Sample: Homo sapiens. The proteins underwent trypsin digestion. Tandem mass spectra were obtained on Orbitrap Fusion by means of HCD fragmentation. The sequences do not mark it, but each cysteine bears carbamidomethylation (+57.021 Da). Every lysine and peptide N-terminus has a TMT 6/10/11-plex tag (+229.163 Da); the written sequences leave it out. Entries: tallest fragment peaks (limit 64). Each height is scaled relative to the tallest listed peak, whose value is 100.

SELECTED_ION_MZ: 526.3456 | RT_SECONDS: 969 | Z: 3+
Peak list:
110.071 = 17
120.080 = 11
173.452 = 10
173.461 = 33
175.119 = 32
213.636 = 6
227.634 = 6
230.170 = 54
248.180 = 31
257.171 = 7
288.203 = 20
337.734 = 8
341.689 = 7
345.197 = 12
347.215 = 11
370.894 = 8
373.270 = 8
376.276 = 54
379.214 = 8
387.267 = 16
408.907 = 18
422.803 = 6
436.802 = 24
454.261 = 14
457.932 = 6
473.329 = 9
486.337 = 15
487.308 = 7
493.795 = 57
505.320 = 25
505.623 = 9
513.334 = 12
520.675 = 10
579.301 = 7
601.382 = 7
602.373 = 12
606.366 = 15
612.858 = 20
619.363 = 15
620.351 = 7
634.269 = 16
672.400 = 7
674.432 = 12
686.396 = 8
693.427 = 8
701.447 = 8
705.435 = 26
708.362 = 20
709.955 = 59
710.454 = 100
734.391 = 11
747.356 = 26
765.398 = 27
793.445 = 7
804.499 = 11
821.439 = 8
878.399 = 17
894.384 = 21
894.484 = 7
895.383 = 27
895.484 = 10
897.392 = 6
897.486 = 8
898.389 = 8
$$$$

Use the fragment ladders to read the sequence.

The 3+ precursor at m/z 526.3456 corresponds to a neutral mass of 1576.015 Da.

y series, C-terminal residue first, counted from water plus a proton (19.018):
y1 376.276: +357.258 = K(+229.16)
y2 505.320: +129.044 = E
y3 606.366: +101.046 = T
y4 705.435: +99.069 = V
y5 804.499: +99.064 = V
Beyond the last y ion, up to the whole peptide (MH+): 772.52 = a gap (residues unknown)

Sequence with mass gaps: [772.52]VVTEK.

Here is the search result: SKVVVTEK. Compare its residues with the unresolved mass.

- (+229.16)-SK(+229.16)V: calculated 772.521, observed 772.52
Calculated mass 1576.017 Da; observed 1576.015 Da.

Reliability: very high
Interpreted peaks: 230.170 intact tag | 337.734 b2^2 | 376.276 y1 | 387.267 b3^2 | 436.802 b4^2 | 486.337 b5^2 | 487.308 y2-18 | 505.320 y2 | 520.675 p-17^3 | 601.382 b7^2 | 606.366 y3 | 705.435 y4 | 804.499 y5